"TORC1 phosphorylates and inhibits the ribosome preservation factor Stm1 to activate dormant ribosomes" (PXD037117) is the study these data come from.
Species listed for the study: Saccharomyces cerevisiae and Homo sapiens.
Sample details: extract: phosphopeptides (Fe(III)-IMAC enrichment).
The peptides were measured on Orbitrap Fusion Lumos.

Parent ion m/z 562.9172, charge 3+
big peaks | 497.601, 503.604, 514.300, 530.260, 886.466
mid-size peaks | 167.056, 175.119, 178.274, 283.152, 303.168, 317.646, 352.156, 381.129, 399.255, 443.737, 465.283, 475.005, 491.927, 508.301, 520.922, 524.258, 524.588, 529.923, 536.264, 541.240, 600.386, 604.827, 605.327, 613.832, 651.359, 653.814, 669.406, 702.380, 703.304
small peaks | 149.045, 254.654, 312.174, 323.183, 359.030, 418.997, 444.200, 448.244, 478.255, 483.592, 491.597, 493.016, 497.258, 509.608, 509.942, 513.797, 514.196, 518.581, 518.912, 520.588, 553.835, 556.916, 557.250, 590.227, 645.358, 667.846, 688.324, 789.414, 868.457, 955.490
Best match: GRS(+79.97)PRS(+79.97)PSGHPHVR
Confidence: high
Modified residues: phosphorylation on S3 and phosphorylation on S6
Bond coverage: 8 of 13
Observed mass: 1685.730 Da
Order not shown by the fragments: G1-S3, P4-R5, P11-V13
Interpreted peaks: y1 = 175.119, y4^2 = 254.654, b3-98 = 283.152, b5^2 = 317.646, y5^2 = 323.183, b6-98^2 = 352.156, b3 = 381.129, y8^2 = 443.737, b8-98^2 = 444.200, y4 = 508.301, precursor-98^3 = 530.260, b10-98^2 = 541.240, precursor-18^3 = 556.916, precursor-18^3+i = 557.250, b10^2 = 590.227, y11-98^2 = 604.827, y11-98^2+i = 605.327, y5 = 645.358, y11^2 = 653.814, y12-98^2 = 688.324, y6 = 702.380, b6-98 = 703.304, y7 = 789.414, y8-18 = 868.457, y8 = 886.466, y9-98 = 955.490